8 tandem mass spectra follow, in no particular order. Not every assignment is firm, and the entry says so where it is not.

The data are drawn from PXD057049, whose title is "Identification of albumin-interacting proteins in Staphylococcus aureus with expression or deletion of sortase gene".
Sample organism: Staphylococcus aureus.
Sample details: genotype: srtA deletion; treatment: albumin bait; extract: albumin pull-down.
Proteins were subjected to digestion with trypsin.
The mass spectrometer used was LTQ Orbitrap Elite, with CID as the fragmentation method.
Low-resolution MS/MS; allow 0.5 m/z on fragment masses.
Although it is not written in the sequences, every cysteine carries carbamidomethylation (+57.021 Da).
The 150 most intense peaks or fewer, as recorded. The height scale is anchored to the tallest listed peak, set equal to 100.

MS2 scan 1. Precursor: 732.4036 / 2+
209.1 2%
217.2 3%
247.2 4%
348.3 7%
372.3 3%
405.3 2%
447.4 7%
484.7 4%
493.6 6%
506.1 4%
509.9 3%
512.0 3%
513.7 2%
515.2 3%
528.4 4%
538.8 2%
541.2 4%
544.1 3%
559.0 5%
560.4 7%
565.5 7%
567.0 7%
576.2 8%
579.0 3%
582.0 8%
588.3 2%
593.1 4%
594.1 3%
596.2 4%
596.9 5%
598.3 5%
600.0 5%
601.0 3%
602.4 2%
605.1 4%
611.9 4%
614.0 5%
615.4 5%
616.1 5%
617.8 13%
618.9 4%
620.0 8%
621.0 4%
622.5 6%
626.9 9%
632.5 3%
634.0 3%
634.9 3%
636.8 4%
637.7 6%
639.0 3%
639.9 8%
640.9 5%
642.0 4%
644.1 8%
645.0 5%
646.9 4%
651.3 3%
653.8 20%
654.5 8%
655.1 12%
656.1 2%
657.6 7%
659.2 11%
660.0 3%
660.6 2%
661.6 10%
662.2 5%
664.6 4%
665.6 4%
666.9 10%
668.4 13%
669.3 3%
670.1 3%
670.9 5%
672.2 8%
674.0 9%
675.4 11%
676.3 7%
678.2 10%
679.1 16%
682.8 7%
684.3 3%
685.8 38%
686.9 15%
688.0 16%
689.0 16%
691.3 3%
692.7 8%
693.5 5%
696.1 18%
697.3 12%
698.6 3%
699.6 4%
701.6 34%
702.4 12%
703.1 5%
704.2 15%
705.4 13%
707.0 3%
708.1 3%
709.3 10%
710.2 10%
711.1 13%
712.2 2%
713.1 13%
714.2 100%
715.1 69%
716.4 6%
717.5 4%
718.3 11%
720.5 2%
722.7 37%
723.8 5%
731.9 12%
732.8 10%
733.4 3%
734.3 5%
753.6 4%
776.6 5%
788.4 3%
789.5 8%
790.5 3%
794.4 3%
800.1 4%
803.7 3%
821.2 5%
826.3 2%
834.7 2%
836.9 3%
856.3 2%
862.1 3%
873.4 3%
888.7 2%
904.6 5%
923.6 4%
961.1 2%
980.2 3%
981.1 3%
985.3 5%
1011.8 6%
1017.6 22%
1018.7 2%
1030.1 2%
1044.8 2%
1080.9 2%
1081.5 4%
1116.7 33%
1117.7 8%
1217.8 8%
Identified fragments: y2 +DL (247.2), y5 +LVT (560.4), y7 +TK (789.5), y8 +V (888.7), y10 +VE (1116.7), b5 (576.2), b6 +V (675.4), b8 +TK (904.6), b12^2+ (666.9), y12-H2O^2+ (688.0), y9 or b9 (1017.6), y7 iso1 (790.5), y10 iso1 (1117.7)
Proposed sequence: AEFVEVTKLVTDL - 90%

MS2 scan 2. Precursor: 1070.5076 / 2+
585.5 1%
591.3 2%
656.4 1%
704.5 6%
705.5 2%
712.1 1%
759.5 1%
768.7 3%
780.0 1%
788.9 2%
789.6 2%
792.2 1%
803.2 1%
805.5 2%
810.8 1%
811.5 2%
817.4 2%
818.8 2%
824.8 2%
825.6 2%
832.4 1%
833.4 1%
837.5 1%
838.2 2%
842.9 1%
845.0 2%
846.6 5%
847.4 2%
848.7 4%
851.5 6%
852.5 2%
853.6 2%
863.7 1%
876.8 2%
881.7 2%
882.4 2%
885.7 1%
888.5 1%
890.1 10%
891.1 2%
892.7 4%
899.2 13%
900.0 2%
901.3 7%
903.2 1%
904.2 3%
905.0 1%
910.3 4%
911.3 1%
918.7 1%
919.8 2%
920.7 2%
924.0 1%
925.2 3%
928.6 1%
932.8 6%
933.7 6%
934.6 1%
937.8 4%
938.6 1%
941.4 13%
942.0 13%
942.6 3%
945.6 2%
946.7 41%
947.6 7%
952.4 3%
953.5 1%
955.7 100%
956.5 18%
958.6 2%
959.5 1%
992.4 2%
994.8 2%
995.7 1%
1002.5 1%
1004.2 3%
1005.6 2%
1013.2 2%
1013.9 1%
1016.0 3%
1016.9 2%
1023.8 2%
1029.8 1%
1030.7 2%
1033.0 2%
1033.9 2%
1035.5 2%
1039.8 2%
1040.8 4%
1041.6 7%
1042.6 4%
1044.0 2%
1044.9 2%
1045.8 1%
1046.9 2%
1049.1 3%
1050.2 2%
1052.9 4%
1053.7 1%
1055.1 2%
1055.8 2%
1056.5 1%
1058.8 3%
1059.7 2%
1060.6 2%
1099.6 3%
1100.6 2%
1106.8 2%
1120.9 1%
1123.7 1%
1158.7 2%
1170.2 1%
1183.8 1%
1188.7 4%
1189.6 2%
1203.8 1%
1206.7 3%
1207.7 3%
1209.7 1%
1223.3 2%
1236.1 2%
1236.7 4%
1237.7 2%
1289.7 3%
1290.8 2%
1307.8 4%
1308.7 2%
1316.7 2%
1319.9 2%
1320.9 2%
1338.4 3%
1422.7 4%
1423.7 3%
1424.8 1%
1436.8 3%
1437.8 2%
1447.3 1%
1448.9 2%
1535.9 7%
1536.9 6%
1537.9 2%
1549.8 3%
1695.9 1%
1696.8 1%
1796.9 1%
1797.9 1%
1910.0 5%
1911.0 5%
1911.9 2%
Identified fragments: y9 (1041.6), y10 +F (1188.7), y12 +FT (1436.8), y13 +L (1549.8), y15^2+ +EK (904.2), b6 (704.5), b7 +F (851.5), b9 +TF (1099.6), b10 +H (1236.7), b11 +A (1307.8), b12 +D (1422.7), b13 +I (1535.9), b15^2+ +CT (899.2), b16 +L (1910.0), b16^2+ (955.7), b15-H2O^2+ (890.1), b16-H2O^2+ (946.7), b6 iso1 (705.5), b7 iso1 (852.5), y9 iso1 (1042.6), b9 iso1 (1100.6), y10 iso1 (1189.6), b10 iso1 (1237.7), b11 iso1 (1308.7), b12 iso1 (1423.7), y12 iso1 (1437.8), b13 iso1 (1536.9), b16 iso1 (1911.0)
Proposed sequence: AFDEKLFTFHADICTLPD - 99%

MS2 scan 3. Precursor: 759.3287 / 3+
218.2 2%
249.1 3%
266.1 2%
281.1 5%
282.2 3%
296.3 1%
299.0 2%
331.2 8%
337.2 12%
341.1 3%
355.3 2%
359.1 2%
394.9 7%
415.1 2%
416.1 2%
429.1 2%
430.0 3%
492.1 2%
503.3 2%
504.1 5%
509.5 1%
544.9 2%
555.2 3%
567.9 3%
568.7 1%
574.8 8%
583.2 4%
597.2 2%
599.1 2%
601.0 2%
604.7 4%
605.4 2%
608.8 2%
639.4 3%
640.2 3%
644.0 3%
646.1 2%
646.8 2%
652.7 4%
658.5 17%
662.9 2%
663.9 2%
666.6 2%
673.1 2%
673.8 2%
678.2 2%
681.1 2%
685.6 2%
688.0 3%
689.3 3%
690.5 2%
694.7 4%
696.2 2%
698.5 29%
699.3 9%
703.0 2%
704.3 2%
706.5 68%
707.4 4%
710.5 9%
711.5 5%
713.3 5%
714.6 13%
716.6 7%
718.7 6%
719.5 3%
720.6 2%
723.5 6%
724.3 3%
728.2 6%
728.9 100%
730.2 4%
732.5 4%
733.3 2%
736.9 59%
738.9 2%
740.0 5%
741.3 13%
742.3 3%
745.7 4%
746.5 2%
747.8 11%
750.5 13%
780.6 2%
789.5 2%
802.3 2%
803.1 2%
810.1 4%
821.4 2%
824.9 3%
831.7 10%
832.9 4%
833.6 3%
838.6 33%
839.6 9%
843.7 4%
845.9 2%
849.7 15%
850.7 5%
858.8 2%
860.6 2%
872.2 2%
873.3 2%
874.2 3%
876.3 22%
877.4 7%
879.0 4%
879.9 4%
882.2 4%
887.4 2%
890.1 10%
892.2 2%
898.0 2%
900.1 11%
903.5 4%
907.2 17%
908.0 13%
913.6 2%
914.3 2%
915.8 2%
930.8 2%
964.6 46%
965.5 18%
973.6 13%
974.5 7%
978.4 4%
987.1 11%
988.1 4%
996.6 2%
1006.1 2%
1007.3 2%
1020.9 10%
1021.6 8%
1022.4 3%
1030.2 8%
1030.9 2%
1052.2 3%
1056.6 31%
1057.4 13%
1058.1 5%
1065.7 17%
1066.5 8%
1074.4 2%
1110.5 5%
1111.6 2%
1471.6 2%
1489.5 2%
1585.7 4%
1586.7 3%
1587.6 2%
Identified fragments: -
Proposed sequence: no peptide assigned

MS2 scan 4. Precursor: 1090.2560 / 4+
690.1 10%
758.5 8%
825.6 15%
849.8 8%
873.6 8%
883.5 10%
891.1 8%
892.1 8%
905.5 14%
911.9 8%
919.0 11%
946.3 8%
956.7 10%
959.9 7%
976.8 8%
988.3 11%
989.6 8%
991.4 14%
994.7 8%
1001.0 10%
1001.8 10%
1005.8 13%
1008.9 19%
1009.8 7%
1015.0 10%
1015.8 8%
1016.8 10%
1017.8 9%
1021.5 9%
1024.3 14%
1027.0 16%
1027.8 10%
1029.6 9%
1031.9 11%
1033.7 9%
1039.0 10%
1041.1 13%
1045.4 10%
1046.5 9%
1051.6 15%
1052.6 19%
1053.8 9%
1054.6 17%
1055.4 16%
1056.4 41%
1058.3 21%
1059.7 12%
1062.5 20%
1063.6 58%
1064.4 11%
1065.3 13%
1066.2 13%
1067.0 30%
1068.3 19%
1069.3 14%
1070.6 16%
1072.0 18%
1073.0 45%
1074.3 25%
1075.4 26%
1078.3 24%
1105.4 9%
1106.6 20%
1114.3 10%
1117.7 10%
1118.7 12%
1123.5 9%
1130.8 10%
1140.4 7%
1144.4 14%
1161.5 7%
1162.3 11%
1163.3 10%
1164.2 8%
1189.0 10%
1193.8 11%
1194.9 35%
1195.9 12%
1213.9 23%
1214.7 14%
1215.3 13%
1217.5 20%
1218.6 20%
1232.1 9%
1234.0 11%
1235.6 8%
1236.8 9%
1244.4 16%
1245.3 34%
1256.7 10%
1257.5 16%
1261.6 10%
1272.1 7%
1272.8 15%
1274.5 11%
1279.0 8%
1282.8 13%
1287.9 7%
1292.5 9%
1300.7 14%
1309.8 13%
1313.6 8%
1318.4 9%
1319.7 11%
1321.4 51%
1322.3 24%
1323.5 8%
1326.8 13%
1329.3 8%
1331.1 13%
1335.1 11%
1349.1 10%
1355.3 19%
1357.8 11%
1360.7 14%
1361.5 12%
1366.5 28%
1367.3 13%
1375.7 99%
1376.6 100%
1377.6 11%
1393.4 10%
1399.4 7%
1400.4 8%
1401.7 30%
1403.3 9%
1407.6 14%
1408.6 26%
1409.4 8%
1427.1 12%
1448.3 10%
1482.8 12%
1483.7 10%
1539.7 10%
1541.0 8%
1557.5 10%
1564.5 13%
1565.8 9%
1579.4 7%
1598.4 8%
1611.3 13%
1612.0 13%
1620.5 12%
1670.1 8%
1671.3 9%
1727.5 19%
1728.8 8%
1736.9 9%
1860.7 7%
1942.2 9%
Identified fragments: y7 (758.5), y19^2+ (1105.4), y25^2+ (1482.8), y26^2+ +Y (1564.5), y32^3+ (1272.1), y33^3+ +F (1321.4), y34^3+ +Y (1375.7), b22^2+ (1355.3), b25^2+ +CCQ (1579.4), b28^2+ +AED (1736.9), y21-H2O^2+ (1235.6), b11-H2O (1376.6), b12-H2O (1539.7), b9 or y28^3+ (1118.7), b11-H2O iso1 (1377.6)
Proposed sequence: HPYFYAPELLYYANKYN[+0.9840]GVFQECCQAEDKGACLLPK - 65%; HPYFYAPELLYYANKYNGVFQ[+0.9840]ECCQAEDKGACLLPK - 15%; HPYFYAPELLYYAN[+0.9840]KYNGVFQECCQAEDKGACLLPK - 10%; HPYFYAPELLYYANKYNGVFQECCQ[+0.9840]AEDKGACLLPK - 5%
Too few site-determining ions to place the modification firmly.

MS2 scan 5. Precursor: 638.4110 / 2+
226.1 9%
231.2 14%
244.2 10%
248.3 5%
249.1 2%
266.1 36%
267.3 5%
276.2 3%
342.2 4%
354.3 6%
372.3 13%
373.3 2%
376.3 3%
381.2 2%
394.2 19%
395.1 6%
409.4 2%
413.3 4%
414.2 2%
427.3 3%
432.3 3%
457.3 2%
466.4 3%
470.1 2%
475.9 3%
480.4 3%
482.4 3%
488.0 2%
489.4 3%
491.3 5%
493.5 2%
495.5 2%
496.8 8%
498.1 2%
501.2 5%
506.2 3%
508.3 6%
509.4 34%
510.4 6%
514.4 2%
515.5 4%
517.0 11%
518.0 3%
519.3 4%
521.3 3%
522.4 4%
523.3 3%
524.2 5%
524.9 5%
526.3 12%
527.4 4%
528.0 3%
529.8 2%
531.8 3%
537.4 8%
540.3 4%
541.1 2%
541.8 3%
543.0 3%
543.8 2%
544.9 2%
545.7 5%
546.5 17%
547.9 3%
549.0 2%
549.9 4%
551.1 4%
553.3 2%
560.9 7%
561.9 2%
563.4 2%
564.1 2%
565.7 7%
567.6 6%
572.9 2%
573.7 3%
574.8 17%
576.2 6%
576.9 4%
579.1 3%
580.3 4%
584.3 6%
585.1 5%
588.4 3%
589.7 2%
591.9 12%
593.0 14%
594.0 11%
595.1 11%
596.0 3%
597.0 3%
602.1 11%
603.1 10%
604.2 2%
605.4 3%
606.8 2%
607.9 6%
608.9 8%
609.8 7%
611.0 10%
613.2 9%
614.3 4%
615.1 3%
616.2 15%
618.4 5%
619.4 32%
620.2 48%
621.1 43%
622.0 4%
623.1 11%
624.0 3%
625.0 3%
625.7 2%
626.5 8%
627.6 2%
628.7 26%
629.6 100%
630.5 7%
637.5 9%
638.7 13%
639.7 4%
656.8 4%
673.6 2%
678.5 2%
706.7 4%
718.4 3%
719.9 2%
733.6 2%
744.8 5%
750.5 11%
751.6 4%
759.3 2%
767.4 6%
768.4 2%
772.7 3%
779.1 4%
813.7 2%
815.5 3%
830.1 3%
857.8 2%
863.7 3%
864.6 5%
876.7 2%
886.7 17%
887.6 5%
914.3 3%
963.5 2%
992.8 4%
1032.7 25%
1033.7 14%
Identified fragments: y2 +PK (244.2), y3 +K (372.3), y4 +H (509.4), y7 +LLK (863.7), y9^2+ +VE (546.5), b4 (413.3), b5 +L (526.3), b9 (1032.7), b9^2+ (517.0), y2-H2O (226.1), b3-H2O (266.1), b8-H2O (886.7), y6 or b7-NH3 (750.5), precursor-H2O^2+ (629.6), y3 iso1 (373.3), y4 iso1 (510.4), b5 iso1 (527.4), b9 iso1 (1033.7)
Proposed sequence: ALVELLKHKPK - 99%

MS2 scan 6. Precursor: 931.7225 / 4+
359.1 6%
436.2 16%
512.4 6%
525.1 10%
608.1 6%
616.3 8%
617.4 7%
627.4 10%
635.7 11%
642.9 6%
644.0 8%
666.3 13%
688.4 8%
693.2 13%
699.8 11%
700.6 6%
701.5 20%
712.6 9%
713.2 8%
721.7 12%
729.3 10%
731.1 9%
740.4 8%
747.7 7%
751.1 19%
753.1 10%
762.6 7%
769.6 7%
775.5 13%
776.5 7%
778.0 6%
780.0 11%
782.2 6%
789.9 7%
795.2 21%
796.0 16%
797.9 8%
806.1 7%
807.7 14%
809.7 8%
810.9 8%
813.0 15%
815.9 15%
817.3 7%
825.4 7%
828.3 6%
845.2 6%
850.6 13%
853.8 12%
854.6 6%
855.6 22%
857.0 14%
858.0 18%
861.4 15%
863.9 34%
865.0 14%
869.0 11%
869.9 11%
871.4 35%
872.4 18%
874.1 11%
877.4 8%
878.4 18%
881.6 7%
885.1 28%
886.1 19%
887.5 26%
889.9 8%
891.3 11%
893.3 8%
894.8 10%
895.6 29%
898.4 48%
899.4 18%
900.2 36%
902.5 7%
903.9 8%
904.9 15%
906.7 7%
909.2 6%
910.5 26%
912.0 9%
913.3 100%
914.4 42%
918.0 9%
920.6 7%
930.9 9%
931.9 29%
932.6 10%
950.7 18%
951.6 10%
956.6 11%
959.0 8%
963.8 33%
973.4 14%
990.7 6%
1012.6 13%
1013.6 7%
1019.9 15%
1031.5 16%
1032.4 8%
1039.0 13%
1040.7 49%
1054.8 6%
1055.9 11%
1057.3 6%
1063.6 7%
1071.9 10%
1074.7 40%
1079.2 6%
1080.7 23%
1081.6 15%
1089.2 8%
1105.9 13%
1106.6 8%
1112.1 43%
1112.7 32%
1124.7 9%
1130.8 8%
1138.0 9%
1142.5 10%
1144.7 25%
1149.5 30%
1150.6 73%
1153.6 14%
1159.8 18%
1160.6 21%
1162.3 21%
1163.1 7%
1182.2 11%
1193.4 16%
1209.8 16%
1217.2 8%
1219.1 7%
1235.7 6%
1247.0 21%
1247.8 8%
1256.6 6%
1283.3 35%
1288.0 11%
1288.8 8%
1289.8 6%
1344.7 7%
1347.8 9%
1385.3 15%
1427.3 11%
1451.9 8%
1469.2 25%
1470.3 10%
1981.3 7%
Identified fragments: y4 (512.4), y5 +D (627.4), y7 +PF (871.4), y7^2+ (436.2), y8 +C (1031.5), y14^2+ (889.9), y15^2+ +F (963.8), y17^2+ +IA (1055.9), y18^2+ +L (1112.1), y21^2+ +GLV (1247.0), b8 (956.6), b10^2+ +FK (616.3), b13^2+ +GLV (751.1), b14^2+ +L (807.7), b15^2+ +I (863.9), b17^2+ +AF (973.4), b19^2+ +SQ (1080.7), b20^2+ +Y (1162.3), b23^3+ +LQQ (898.4), y9-NH3 (1142.5), y7 iso1 (872.4), y8 iso1 (1032.4)
Proposed sequence: FKDLGEEHFKGLVLIAFSQYLQQCPFDEHVK isolated at M+1 - 85%; none of these - 15%

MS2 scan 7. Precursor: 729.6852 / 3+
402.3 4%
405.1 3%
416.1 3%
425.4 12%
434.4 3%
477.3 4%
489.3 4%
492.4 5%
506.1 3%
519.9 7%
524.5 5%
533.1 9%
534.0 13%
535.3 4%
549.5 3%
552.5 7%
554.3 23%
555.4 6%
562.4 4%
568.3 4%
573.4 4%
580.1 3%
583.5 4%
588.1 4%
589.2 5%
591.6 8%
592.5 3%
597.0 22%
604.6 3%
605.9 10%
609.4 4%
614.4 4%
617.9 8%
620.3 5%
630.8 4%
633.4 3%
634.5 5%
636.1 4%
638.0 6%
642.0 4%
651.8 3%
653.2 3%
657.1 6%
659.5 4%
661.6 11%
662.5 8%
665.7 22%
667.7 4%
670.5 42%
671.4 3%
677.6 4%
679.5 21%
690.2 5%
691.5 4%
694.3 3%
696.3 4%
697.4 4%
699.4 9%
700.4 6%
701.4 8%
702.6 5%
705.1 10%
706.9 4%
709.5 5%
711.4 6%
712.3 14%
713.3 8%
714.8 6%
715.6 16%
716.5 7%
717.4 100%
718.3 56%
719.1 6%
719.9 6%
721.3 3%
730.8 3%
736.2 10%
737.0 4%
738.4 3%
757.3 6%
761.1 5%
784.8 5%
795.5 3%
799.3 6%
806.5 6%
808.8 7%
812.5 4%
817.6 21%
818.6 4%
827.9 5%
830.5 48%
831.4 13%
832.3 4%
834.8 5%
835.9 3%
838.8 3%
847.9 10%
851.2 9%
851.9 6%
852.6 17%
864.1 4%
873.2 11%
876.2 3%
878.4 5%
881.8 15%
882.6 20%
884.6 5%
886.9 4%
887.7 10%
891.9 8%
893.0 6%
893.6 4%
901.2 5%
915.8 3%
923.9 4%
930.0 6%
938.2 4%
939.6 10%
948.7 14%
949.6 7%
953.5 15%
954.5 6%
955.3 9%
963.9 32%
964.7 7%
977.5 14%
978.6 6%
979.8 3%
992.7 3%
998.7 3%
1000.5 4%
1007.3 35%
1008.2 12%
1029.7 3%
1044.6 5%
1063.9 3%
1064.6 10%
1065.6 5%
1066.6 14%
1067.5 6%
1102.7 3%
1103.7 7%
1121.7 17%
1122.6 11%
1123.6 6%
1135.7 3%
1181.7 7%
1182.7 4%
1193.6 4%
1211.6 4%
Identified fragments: y3 +YSR (425.4), y4 +E (554.3), y5 +Y (717.4), y6 +L (830.5), y7 +F (977.5), y8 +S (1064.6), y8^2+ (533.1), y9 +G (1121.7), y10^2+ +L (617.9), y16^2+ (948.7), b5 (620.3), b7 +DA (806.5), b8 +F (953.5), b9 +L (1066.6), b9^2+ (534.0), b11^2+ +GS (605.9), b12^2+ +F (679.5), b13^2+ +L (736.2), b14^2+ +Y (817.6), b16^2+ +EY (963.9), b17^2+ +S (1007.3), y5-H2O (699.4), y16-H2O^2+ (939.6), b11-H2O^2+ (597.0), b12-H2O^2+ (670.5), b15-H2O^2+ (873.2), y4 iso1 (555.4), y5 iso1 (718.3), y6 iso1 (831.4), b8 iso1 (954.5), y7 iso1 (978.6), y8 iso1 (1065.6), b9 iso1 (1067.5), y9 iso1 (1122.6)
Proposed sequence: YQEAKDAFLGSFLYEYSR - 99%

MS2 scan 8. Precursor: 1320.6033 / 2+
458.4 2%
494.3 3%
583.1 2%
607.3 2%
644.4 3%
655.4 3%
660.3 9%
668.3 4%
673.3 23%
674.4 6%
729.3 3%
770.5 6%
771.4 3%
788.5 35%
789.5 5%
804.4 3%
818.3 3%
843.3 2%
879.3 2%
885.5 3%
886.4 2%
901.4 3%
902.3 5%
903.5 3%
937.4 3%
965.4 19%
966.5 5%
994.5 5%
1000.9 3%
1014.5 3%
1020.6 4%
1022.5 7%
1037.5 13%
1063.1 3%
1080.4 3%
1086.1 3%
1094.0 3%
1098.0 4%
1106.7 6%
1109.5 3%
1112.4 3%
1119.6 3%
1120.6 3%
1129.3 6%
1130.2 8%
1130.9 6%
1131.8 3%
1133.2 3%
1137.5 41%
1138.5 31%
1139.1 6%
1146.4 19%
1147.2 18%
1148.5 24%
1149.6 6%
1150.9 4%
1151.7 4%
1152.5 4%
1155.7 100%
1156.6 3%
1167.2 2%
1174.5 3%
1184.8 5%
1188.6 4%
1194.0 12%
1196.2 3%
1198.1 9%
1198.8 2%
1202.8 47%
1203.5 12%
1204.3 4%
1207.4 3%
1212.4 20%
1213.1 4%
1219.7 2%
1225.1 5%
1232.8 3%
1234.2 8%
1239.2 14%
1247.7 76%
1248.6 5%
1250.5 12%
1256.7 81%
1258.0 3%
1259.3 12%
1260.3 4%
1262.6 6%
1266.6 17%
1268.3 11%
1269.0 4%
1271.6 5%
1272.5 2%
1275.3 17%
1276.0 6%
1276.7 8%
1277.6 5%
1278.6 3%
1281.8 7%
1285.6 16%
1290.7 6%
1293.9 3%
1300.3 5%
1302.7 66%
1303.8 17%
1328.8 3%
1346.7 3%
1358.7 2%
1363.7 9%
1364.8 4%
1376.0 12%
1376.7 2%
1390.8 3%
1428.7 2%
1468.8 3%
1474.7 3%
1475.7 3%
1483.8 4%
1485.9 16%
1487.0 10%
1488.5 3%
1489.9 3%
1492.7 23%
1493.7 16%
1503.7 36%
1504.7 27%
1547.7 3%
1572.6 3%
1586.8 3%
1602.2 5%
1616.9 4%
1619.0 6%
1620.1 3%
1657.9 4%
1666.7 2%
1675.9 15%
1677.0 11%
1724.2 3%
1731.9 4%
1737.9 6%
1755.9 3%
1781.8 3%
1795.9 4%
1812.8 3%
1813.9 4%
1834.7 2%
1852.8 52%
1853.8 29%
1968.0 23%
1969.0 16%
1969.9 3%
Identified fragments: -
Proposed sequence: no reliable match